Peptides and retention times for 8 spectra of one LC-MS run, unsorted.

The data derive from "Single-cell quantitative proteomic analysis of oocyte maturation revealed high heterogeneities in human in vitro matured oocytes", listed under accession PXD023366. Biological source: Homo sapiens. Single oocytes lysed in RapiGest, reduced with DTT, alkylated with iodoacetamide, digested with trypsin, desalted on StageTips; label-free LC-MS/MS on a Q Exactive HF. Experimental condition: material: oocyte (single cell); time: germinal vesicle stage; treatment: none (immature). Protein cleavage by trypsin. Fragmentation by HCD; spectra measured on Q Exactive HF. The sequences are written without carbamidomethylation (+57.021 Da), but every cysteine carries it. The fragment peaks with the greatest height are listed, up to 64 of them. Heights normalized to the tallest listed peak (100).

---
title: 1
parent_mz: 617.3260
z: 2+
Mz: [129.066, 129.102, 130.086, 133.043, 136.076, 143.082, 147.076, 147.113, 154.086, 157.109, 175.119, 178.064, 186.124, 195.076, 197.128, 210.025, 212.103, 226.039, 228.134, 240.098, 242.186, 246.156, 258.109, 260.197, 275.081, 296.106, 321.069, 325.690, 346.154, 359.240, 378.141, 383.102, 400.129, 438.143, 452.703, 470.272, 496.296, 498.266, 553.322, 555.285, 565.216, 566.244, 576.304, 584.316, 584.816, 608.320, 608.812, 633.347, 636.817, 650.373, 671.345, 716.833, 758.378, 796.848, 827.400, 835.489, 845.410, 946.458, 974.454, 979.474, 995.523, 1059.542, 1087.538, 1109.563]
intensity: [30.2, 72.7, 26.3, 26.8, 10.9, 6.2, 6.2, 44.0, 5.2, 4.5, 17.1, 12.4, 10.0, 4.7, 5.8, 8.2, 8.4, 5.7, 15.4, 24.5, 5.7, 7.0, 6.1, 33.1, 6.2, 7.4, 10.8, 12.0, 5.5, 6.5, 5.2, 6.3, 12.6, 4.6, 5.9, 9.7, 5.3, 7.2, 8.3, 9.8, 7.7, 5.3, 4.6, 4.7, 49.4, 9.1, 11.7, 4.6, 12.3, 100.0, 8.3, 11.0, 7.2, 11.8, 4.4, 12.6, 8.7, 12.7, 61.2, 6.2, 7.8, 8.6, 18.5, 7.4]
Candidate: RGQETVSSELK [99%]
Fragment ions: 129.102 y1-H2O | 130.086 y1-NH3 | 147.113 y1 | 242.186 y2-H2O | 260.197 y2 | 608.320 parent-H2O^2+ | 608.812 parent-NH3^2+ | 671.345 b6 | 758.378 b7 | 827.400 b8-H2O | 845.410 b8 | 946.458 a9 | 974.454 b9 | 1059.542 a10 | 1087.538 b10
Retention time: 8.8 min

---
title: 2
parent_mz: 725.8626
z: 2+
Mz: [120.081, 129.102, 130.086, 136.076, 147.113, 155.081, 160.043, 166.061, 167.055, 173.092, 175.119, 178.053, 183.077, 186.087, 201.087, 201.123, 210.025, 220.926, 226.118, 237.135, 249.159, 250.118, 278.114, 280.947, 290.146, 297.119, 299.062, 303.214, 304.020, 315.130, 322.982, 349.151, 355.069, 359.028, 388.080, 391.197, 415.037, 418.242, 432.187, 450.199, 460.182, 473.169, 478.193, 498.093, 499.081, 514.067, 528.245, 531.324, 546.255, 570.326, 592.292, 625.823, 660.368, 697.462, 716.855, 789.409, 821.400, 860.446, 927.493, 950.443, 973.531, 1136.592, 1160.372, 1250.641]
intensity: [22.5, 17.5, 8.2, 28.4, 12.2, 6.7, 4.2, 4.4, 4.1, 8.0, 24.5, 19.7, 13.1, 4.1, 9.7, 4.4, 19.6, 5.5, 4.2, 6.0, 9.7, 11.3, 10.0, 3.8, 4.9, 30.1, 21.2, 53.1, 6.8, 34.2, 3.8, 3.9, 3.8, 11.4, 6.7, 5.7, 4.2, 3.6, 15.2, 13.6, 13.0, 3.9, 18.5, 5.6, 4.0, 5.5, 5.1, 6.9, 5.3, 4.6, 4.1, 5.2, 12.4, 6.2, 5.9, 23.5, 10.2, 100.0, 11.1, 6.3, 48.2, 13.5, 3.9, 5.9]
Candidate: EANYIAEELDKR [99%]
Fragment ions: 136.076 Y immonium | 173.092 a2 | 175.119 y1 | 183.077 b2-H2O | 186.087 int AN | 201.087 b2 | 250.118 int NY-CO | 278.114 int NY | 297.119 b3-H2O | 303.214 y2 | 315.130 b3 | 349.151 int ANY | 391.197 int NYI | 418.242 y3 | 450.199 a4 | 460.182 b4-H2O | 478.193 b4 | 531.324 y4 | 625.823 y10^2+ | 660.368 y5 | 716.855 parent-H2O^2+ | 789.409 y6 | 860.446 y7 | 973.531 y8 | 1136.592 y9 | 1250.641 y10
Retention time: 24.2 min

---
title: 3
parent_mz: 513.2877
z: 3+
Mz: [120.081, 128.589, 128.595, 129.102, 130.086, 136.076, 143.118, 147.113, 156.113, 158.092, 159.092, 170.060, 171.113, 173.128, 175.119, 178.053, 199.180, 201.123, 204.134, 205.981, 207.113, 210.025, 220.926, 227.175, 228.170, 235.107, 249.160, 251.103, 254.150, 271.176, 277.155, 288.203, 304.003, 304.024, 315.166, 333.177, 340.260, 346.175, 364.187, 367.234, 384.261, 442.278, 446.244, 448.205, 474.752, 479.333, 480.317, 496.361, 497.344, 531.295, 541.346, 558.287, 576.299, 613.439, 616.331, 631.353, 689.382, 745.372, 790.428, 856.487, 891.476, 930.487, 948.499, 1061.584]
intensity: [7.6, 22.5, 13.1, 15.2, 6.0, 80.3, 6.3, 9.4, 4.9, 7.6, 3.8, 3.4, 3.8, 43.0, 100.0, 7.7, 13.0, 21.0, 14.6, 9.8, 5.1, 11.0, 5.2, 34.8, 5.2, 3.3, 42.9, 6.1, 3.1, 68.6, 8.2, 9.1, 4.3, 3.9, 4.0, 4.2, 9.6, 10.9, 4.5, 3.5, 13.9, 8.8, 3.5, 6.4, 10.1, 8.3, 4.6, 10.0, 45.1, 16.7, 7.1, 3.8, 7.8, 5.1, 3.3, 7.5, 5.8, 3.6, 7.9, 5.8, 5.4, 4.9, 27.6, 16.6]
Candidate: LYSILGTTLKDEGK [99%]
Fragment ions: 129.102 y1-H2O | 130.086 y1-NH3 | 136.076 Y immonium | 147.113 y1 | 204.134 y2 | 249.160 a2 | 277.155 b2 | 315.166 y3-H2O | 333.177 y3 | 346.175 b3-H2O | 364.187 b3 | 446.244 y8^2+ | 448.205 y4 | 474.752 y9^2+ | 531.295 y10^2+ | 558.287 y5-H2O | 576.299 y5 | 631.353 y12^2+ | 689.382 y6 | 790.428 y7 | 891.476 y8 | 930.487 y9-H2O | 948.499 y9 | 1061.584 y10
Retention time: 35.1 min

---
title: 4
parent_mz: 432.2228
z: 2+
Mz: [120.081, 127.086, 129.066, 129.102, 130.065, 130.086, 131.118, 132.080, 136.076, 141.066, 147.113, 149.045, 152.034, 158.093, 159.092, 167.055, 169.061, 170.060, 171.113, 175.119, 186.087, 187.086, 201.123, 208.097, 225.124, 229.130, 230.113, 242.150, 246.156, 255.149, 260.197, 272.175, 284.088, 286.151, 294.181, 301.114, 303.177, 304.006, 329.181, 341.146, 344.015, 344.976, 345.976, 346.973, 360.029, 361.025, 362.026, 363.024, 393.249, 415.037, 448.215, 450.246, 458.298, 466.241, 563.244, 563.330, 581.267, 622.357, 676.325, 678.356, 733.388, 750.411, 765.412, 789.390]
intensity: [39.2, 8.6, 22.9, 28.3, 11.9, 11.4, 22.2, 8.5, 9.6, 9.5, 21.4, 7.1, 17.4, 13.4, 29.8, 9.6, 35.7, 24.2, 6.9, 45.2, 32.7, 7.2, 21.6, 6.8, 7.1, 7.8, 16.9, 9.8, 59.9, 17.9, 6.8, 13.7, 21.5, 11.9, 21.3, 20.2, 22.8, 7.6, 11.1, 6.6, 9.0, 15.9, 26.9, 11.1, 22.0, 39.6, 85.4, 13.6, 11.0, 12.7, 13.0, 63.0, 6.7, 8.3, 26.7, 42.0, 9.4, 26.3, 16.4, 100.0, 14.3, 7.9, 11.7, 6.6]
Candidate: GQDIFQR [99%]
Fragment ions: 120.081 F immonium | 158.093 a2 | 169.061 b2-NH3 | 175.119 y1 | 186.087 b2 | 284.088 b3-NH3 | 286.151 y2-NH3 | 301.114 b3 | 303.177 y2 | 450.246 y3 | 563.330 y4 | 678.356 y5 | 789.390 y6-NH3
Retention time: 13.2 min

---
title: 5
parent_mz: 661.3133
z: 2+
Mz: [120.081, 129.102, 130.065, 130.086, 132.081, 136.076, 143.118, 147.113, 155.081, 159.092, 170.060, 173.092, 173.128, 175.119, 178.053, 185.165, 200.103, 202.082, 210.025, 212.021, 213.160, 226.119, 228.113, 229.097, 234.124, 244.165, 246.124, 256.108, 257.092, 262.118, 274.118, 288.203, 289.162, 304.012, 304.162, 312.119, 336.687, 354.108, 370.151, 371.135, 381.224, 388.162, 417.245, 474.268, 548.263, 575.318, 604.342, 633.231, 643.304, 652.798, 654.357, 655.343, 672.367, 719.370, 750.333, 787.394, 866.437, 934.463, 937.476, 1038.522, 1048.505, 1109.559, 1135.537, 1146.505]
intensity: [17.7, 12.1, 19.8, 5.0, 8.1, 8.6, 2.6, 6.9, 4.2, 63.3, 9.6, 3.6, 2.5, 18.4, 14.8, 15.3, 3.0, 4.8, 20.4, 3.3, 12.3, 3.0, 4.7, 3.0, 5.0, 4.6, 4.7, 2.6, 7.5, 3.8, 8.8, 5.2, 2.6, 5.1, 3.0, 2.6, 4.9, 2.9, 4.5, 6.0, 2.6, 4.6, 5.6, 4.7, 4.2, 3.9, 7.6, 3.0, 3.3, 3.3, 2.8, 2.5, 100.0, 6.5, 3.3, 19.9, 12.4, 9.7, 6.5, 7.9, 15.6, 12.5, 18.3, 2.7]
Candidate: WSNFDPTGLER [99%]
Fragment ions: 120.081 F immonium | 159.092 W immonium | 175.119 y1 | 202.082 int SN | 234.124 int NF-CO | 246.124 a2 | 256.108 b2-H2O | 262.118 int NF | 274.118 b2 | 304.162 y2 | 336.687 y6^2+ | 370.151 b3-H2O | 371.135 b3-NH3 | 388.162 b3 | 417.245 y3 | 474.268 y4 | 575.318 y5 | 633.231 b5-NH3 | 652.798 parent-NH3^2+ | 654.357 y6-H2O | 655.343 y6-NH3 | 672.367 y6 | 787.394 y7 | 934.463 y8 | 1048.505 y9 | 1135.537 y10
Probable second peptide in the scan: VLATAFDTTLGGR, 2+, precursor 661.36. Ions: 213.160 b2 | 289.162 y3 | 604.342 y6 | 719.370 y7 | 866.437 y8 | 937.476 y9 | 1038.522 y10 | 1109.559 y11
Retention time: 42.3 min

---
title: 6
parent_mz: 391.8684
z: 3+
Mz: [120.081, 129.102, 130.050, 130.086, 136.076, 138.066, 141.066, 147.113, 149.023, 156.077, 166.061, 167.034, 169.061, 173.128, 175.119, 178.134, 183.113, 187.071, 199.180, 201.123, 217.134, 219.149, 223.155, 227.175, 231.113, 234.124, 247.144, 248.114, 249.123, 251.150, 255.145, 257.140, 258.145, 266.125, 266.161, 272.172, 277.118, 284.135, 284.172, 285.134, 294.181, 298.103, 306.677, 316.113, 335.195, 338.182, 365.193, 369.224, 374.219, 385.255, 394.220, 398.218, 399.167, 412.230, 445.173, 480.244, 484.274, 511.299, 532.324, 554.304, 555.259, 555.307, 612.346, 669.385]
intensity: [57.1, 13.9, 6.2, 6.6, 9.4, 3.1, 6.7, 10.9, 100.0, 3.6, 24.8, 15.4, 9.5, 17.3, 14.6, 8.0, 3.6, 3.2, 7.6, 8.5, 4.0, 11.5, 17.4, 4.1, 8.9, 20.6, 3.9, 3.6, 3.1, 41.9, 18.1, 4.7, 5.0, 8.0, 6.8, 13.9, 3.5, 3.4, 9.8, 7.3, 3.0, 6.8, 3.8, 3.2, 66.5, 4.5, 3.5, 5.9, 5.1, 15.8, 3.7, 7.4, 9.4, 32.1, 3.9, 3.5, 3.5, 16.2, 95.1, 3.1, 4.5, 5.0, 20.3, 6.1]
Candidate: EGEFVTVGAHK [99%]
Fragment ions: 120.081 F immonium | 129.102 y1-H2O | 130.086 y1-NH3 | 147.113 y1 | 169.061 b2-H2O | 187.071 b2 | 258.145 int TVG | 266.125 int GAH | 266.161 y2-H2O | 284.172 y2 | 298.103 b3-H2O | 306.677 y6^2+ | 316.113 b3 | 338.182 y3-NH3 | 365.193 int VGAH | 394.220 y4-H2O | 412.230 y4 | 445.173 b4-H2O | 511.299 y5 | 612.346 y6
Retention time: 11.3 min

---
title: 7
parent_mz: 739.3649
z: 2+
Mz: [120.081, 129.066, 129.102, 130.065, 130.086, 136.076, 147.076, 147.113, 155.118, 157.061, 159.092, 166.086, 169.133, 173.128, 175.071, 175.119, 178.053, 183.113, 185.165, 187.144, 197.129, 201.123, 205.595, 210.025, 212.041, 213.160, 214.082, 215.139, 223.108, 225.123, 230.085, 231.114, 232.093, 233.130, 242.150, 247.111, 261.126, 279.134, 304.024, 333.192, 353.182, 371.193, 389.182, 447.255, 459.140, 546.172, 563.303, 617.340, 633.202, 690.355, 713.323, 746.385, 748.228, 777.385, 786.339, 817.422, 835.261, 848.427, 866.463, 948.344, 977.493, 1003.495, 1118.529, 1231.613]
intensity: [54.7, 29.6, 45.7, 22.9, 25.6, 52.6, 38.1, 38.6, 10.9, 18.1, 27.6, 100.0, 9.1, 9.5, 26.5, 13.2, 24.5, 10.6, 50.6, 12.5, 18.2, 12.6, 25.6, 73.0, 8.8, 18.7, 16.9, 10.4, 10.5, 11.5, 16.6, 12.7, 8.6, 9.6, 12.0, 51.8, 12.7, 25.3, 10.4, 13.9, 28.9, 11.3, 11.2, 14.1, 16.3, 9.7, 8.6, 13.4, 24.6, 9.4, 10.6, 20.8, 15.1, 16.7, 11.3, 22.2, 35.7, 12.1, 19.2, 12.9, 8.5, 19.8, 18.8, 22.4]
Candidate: VM[Oxidation]LDWAEGNLWK [99%]
Fragment ions: 129.102 y1-H2O | 130.086 y1-NH3 | 147.113 y1 | 159.092 W immonium | 183.113 b2-CH4SO | 247.111 b2 | 333.192 y2 | 617.340 y5 | 746.385 y6 | 817.422 y7 | 1003.495 y8 | 1118.529 y9 | 1231.613 y10
Retention time: 64.1 min

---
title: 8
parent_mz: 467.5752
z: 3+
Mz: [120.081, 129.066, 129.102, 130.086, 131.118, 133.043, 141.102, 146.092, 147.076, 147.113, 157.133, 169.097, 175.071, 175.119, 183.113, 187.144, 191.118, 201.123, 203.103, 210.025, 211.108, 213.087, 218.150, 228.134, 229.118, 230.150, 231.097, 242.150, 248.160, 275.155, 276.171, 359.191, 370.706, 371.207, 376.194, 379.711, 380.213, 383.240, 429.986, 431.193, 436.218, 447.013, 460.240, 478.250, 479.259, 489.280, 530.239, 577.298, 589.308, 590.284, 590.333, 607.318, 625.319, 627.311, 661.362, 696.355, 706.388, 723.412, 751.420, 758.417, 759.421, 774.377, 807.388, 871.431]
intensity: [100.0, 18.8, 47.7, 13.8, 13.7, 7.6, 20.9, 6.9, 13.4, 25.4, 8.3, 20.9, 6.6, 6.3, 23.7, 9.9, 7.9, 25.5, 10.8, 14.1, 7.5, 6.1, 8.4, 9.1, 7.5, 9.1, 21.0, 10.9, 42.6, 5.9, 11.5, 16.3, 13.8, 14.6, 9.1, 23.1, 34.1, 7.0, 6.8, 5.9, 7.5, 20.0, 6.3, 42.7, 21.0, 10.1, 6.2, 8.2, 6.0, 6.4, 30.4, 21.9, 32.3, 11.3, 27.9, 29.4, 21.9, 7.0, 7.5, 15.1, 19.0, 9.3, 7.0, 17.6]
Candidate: FKTEAQAFTETK [99%]
Fragment ions: 120.081 F immonium | 129.102 y1-H2O | 130.086 y1-NH3 | 147.113 y1 | 230.150 y2-H2O | 248.160 y2 | 276.171 b2 | 359.191 y3-H2O | 460.240 y4-H2O | 478.250 y4 | 577.298 b5 | 625.319 y5 | 696.355 y6 | 807.388 y7-NH3
Retention time: 11.8 min